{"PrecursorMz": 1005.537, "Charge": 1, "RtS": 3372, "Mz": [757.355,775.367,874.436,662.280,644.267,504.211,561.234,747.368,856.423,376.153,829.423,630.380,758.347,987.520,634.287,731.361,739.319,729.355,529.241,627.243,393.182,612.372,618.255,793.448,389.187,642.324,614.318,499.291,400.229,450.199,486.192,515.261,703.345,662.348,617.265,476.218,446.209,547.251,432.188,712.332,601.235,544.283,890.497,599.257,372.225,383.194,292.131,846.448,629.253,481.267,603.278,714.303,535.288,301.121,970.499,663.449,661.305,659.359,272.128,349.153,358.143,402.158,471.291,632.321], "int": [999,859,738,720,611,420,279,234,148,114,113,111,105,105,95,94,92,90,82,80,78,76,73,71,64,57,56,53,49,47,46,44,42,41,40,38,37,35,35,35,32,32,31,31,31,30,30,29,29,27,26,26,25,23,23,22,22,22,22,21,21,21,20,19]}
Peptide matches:
- DPYQGTIVL - almost certain, 99%
PTMs: none; Chemical formula: C46H72N10O15; Theoretical neutral mass: 1004.5179 Da; Protein match: Methionine synthase (MTR, Q99707); Protein positions: 769-777; Measured neutral mass: 1004.530 Da; Residues the ladder does not order: none
Fragment matches: 757.355 -> b7-H2O; 775.367 -> b7; 874.436 -> b8; 662.280 -> b6; 644.267 -> b6-H2O; 504.211 -> b4; 561.234 -> b5; 747.368 -> a7; 856.423 -> b8-H2O; 376.153 -> b3; 630.380 -> y6; 758.347 -> b7-NH3; 987.520 -> prec-H2O; 634.287 -> a6; 612.372 -> y6-H2O; 793.448 -> y7; 389.187 -> int PYQ; 450.199 -> int YQGT; 476.218 -> a4; 446.209 -> int PYQG; 547.251 -> int PYQGT; 890.497 -> y8; 292.131 -> int YQ; 846.448 -> a8; 349.153 -> int YQG

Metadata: Sample species: Homo sapiens. Sample details: material: pancreatic islets; clinical group: non-diabetic donor; treatment: none (untreated); extract: HLA class I-bound peptides (W6/32 immunoprecipitation). The samples were not digested with a protease. The mass spectrometer used for acquisition was timsTOF SCP.